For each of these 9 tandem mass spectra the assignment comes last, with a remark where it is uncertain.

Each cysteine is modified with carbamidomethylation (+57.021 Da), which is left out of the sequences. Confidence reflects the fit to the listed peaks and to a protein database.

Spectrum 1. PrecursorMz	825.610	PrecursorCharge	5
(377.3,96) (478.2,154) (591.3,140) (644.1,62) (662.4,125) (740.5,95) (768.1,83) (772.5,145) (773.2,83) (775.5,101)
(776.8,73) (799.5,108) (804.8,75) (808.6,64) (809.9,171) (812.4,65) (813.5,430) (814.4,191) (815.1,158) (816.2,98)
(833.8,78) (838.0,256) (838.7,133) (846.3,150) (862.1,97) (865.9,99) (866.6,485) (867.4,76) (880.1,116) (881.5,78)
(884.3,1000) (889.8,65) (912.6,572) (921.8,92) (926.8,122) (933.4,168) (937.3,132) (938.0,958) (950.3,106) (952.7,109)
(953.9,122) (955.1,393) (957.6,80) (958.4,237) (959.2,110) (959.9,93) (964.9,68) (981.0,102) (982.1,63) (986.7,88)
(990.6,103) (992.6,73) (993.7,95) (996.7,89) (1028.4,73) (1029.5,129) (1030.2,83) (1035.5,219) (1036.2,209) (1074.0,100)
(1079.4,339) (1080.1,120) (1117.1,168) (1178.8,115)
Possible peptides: unknown

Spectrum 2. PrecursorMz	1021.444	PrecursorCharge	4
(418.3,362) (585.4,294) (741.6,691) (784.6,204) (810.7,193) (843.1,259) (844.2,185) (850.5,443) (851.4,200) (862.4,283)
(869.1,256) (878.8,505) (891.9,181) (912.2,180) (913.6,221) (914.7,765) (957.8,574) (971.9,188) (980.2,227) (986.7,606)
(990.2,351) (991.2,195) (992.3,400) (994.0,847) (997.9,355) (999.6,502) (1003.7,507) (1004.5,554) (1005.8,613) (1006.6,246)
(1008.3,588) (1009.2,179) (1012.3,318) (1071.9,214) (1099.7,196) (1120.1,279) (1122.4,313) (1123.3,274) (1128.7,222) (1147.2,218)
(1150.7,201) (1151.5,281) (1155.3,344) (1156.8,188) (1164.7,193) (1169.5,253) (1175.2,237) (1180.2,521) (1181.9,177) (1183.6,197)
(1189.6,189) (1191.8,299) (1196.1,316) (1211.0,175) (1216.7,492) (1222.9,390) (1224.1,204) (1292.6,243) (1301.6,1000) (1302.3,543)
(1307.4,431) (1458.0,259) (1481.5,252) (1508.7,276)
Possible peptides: unassigned

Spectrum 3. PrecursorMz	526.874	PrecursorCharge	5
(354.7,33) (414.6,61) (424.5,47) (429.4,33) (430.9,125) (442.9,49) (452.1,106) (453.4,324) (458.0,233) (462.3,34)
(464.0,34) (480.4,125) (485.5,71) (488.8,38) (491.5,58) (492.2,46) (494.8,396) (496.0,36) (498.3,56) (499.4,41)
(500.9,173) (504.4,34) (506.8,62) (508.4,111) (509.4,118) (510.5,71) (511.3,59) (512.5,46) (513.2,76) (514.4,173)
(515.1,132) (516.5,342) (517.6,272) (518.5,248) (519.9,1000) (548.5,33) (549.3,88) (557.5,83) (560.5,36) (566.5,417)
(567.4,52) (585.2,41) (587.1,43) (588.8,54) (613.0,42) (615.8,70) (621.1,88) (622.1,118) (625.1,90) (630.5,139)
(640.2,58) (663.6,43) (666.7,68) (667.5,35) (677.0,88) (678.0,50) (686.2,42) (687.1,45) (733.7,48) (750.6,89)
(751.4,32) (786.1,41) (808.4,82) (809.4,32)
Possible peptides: {"CTLHKLEHGPPTQATVTREDAIR": 0.75}
Labelled peaks:
(354.7,33)(unassigned) (414.6,61)(unassigned) (424.5,47)(unassigned) (429.4,33)(unassigned) (430.9,125)(y7++) (442.9,49)(unassigned) (452.1,106)(unassigned) (453.4,324)(unassigned) (458.0,233)(unassigned) (462.3,34)(unassigned)
(464.0,34)(unassigned) (480.4,125)(y8++) (485.5,71)(unassigned) (488.8,38)(unassigned) (491.5,58)(unassigned) (492.2,46)(unassigned) (494.8,396)(unassigned) (496.0,36)(unassigned) (498.3,56)(unassigned) (499.4,41)(unassigned)
(500.9,173)(b13+++) (504.4,34)(unassigned) (506.8,62)(unassigned) (508.4,111)(unassigned) (509.4,118)(unassigned) (510.5,71)(unassigned) (511.3,59)(unassigned) (512.5,46)(unassigned) (513.2,76)(unassigned) (514.4,173)(unassigned)
(515.1,132)(unassigned) (516.5,342)(unassigned) (517.6,272)(unassigned) (518.5,248)(unassigned) (519.9,1000)(unassigned) (548.5,33)(unassigned) (549.3,88)(unassigned) (557.5,83)(unassigned) (560.5,36)(unassigned) (566.5,417)(y10++)
(567.4,52)(unassigned) (585.2,41)(unassigned) (587.1,43)(unassigned) (588.8,54)(unassigned) (613.0,42)(unassigned) (615.8,70)(unassigned) (621.1,88)(unassigned) (622.1,118)(unassigned) (625.1,90)(unassigned) (630.5,139)(y11++)
(640.2,58)(b5) (663.6,43)(unassigned) (666.7,68)(unassigned) (667.5,35)(unassigned) (677.0,88)(unassigned) (678.0,50)(unassigned) (686.2,42)(unassigned) (687.1,45)(unassigned) (733.7,48)(unassigned) (750.6,89)(b13++)
(751.4,32)(unassigned) (786.1,41)(unassigned) (808.4,82)(unassigned) (809.4,32)(unassigned)

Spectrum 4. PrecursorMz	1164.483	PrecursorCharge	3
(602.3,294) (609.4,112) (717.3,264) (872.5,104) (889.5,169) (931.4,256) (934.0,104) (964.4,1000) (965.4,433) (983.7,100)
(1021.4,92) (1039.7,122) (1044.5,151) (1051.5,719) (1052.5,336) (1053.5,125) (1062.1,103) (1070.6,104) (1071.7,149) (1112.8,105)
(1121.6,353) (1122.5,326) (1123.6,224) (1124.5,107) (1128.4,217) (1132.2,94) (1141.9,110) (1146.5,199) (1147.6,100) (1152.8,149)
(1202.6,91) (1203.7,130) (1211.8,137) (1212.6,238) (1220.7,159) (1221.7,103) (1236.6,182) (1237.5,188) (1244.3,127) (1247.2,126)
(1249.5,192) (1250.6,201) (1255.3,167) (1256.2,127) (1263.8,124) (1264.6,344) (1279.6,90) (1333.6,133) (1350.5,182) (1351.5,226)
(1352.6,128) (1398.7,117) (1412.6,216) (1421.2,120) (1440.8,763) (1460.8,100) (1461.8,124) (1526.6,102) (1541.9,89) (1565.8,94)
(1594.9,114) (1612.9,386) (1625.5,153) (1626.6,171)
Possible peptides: unidentified

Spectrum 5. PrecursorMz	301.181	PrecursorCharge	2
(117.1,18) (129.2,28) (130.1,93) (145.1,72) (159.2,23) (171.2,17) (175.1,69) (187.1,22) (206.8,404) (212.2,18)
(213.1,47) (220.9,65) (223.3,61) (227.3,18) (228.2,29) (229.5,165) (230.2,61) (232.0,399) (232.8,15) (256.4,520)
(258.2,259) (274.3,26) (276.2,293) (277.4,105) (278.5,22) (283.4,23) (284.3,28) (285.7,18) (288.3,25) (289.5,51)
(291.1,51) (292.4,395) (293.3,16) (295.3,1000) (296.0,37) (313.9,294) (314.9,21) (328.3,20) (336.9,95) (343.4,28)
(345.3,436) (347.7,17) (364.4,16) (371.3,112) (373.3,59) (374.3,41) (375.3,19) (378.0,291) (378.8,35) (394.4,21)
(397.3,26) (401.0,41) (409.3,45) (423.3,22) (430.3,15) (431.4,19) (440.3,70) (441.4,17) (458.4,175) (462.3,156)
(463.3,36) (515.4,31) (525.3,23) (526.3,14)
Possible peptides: none found

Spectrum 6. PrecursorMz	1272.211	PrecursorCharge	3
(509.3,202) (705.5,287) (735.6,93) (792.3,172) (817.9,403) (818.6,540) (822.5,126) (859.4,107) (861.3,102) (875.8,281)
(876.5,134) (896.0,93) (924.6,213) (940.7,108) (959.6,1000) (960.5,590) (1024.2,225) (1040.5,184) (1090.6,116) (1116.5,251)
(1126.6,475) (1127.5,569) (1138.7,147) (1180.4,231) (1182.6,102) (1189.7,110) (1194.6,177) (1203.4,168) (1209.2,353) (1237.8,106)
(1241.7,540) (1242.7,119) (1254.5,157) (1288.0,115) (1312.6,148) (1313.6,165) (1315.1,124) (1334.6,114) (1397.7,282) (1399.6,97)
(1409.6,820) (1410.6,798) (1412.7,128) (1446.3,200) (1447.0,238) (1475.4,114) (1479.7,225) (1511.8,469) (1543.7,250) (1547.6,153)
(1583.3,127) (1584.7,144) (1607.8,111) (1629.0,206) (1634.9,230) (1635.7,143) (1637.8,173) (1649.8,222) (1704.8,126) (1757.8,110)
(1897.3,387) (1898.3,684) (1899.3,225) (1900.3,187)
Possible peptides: no reliable match

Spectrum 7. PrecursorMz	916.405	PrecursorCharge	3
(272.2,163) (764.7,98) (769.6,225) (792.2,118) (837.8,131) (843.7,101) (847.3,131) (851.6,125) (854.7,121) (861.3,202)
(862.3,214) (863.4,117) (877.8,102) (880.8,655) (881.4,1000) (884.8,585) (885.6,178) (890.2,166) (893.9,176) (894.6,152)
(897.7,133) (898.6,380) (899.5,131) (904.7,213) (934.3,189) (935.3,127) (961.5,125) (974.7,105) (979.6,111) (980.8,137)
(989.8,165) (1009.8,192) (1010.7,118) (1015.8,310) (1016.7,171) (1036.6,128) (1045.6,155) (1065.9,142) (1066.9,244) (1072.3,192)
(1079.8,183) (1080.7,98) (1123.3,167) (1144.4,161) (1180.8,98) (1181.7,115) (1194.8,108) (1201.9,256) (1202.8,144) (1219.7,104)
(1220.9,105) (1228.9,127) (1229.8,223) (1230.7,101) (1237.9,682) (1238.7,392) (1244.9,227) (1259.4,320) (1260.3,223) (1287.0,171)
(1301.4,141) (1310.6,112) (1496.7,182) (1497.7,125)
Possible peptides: unidentified

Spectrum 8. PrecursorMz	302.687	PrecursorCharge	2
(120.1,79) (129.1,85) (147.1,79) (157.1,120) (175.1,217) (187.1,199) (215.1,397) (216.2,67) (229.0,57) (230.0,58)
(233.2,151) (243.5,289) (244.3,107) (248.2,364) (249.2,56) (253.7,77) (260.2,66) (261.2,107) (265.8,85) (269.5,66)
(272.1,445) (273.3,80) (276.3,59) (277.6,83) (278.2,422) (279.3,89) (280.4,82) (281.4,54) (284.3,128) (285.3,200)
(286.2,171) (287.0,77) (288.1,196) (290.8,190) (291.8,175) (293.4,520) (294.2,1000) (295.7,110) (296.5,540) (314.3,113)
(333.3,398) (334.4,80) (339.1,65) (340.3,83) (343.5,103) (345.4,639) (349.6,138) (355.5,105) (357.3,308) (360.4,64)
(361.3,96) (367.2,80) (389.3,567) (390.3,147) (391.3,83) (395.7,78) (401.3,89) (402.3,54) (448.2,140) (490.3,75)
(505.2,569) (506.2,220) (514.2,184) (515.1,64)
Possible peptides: unassigned

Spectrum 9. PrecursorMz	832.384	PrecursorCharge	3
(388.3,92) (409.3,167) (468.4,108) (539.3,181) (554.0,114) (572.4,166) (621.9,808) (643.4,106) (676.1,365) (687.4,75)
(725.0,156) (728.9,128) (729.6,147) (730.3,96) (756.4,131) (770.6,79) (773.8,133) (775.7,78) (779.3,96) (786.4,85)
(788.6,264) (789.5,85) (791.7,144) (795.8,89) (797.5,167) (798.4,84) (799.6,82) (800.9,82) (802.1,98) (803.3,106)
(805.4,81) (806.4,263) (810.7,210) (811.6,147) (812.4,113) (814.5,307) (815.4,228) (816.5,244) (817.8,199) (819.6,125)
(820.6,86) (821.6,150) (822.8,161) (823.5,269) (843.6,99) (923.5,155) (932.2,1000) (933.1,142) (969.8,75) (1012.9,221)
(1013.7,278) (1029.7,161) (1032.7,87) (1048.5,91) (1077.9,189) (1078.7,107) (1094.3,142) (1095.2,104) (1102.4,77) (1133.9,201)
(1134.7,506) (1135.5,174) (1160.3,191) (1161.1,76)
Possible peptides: unidentified

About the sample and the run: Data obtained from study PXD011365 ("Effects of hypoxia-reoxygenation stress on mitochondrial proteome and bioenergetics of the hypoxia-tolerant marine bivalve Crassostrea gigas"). The sample was taken from Magallana gigas. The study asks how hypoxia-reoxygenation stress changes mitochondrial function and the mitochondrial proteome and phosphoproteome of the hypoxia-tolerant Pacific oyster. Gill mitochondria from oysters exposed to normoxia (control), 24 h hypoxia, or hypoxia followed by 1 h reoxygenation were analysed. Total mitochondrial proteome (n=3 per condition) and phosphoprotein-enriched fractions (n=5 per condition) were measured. Proteolysis was carried out with trypsin. MS2 resolution: low (0.5 m/z tolerance).